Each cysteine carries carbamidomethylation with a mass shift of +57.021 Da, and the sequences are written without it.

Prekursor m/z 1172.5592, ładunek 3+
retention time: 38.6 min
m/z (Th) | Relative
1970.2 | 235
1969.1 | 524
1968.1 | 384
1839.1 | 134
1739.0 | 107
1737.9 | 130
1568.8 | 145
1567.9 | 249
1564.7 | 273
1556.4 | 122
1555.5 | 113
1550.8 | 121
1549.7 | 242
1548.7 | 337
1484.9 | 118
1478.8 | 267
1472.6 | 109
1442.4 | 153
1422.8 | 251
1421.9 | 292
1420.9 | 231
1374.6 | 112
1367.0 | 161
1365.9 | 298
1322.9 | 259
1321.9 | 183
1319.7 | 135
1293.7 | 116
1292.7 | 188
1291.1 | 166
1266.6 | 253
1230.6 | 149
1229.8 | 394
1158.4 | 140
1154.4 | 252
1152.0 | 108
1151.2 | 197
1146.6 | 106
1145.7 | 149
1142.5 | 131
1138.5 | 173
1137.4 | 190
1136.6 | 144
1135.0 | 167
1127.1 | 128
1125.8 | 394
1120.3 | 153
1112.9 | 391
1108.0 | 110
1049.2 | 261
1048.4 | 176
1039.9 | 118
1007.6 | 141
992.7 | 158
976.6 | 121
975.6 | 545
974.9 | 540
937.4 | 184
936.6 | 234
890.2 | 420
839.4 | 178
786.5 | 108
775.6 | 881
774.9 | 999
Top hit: EFLPSVLSGQSFGAFGLTEPNAGSDAGGCITTATR
Assignment confidence: probable, 90%
Not ruled out: none
Mods: only the fixed ones
Chemical formula: C152H235N41O53S
Calculated mass: 3514.6675 Da
Precursor mass error: -3.3 ppm
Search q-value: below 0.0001
Protein match: Acyl-CoA dehydrogenase (B2M23_07600, A0AAC9W273)
Location: 109-143
Species: Eubacterium limosum
Peak labels:
774.9: y16++
786.5: b7+
839.4: y17++
890.2: y18++
936.6: y9+
974.9: y20++
1007.6: y10+
1112.9: y23++
1125.8: b22++
1145.7: b11+
1146.6: b11+ M+1
1154.4: b23++
1229.8: y25++
1266.6: y13+
1291.1: b26++
1292.7: b12+
1365.9: y28++
1420.9: b14+
1548.7: y16+
1549.7: y16+ M+1
1567.9: b15+
1568.8: b15+ M+1
1737.9: b17+
1739.0: b17+ M+1
1839.1: b18+
1968.1: b19+
1969.1: b19+ M+1

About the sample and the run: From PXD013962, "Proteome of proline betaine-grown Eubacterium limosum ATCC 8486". Sample source (organism): Eubacterium limosum. The sample: strain: ATCC 8486; material: cells; medium: defined medium with 50 mM proline betaine; treatment: growth substrate proline betaine. Digestion protease: trypsin. Spectrometer: Orbitrap Fusion. Low-resolution MS/MS; allow 0.5 m/z on fragment masses.